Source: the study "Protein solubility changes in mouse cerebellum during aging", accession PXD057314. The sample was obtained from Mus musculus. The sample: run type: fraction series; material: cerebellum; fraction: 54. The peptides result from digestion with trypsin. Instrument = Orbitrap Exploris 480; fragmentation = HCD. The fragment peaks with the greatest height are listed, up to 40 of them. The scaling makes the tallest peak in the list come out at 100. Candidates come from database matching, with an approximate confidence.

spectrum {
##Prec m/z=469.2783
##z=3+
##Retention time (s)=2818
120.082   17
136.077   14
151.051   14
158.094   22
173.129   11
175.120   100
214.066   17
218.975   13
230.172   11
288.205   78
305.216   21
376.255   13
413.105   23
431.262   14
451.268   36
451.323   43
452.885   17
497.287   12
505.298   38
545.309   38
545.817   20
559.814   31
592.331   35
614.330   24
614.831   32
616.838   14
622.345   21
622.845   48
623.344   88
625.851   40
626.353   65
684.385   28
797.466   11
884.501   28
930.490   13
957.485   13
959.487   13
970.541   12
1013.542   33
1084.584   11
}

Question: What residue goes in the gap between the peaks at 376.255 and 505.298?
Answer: The gap is 129.043, which matches glutamate (E), residue mass 129.043.

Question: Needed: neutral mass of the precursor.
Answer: By the relation M = (m/z − 1.00728) × 3, M is 1404.813 Da.

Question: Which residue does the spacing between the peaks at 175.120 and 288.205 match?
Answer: Gap 113.085: leucine or isoleucine (L/I), residue mass 113.084.

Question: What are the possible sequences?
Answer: [TMTpro]-AESLRQELR
Confidence: near certain, 99%

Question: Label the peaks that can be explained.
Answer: y1 at 175.120, y2 at 288.205, b2 at 505.298, y4 at 545.309, y7++ at 451.268, b3 at 592.331, y8-NH3 at 1013.542, b7++ at 559.814, y5-NH3 at 684.385, y7-NH3 at 884.501, y1-NH3 at 158.094, whole tag at 305.216, b5++ at 431.262, b1 at 376.255, y6-NH3 at 797.466